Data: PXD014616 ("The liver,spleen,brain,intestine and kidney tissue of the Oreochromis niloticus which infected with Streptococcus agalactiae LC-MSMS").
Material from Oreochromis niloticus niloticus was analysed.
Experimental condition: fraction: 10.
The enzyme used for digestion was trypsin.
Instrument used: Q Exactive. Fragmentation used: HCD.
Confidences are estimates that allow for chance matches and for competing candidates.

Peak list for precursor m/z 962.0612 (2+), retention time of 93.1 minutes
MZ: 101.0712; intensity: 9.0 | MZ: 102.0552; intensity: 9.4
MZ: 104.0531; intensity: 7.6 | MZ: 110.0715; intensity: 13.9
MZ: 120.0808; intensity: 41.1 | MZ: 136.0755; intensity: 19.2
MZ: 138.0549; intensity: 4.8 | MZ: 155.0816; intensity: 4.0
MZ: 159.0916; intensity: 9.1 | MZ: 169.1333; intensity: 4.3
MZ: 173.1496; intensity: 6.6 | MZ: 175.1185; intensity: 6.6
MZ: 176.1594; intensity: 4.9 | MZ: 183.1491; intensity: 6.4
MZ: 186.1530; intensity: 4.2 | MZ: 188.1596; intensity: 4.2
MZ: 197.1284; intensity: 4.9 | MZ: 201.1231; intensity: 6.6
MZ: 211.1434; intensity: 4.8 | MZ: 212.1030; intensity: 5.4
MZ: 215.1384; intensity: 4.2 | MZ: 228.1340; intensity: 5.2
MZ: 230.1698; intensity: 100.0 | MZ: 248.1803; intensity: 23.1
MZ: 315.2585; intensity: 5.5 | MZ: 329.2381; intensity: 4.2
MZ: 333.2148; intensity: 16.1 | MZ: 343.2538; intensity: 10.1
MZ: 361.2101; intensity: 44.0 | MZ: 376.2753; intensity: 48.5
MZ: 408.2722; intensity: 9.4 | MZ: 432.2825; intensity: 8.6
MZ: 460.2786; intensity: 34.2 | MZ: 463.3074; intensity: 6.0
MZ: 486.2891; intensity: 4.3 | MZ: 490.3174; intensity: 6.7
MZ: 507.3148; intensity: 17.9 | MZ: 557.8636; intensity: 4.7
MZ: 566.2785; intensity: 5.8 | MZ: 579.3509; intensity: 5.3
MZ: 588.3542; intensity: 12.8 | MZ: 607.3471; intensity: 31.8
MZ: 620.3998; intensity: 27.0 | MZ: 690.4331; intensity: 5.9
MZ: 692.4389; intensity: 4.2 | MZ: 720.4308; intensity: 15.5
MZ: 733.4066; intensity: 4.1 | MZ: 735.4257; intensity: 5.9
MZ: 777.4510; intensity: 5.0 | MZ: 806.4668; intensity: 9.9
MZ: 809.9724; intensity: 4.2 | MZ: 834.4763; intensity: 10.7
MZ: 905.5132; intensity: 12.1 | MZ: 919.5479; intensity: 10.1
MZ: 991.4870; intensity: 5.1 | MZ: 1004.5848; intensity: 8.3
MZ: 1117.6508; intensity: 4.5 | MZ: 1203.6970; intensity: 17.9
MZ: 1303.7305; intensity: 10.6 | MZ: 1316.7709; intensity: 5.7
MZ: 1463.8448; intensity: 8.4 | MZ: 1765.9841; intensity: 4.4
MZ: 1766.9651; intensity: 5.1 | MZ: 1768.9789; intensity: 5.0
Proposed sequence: [TMT6plex]-MVFLGGAVLADIMK[TMT6plex] (99%)
Modified residues: a TMT 6/10/11-plex tag on the N-terminus and a TMT 6/10/11-plex tag on K14 | Error: -3.1 ppm | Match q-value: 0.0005 | Protein's organism: Oreochromis niloticus | Order not shown by the fragments: none
Peak labels:
104.0531  imm(M)
120.0808  imm(F)
228.1340  internal LGG
230.1698  intact tag
333.2148  a1
361.2101  b1
376.2753  y1
432.2825  a2
460.2786  b2
507.3148  y2
579.3509  a3
607.3471  b3
620.3998  y3
692.4389  a4
720.4308  b4
735.4257  y4
777.4510  b5
806.4668  y5
834.4763  b6
905.5132  b7
919.5479  y6
1004.5848  b8
1203.6970  y10
1303.7305  b11
1316.7709  y11
1463.8448  y12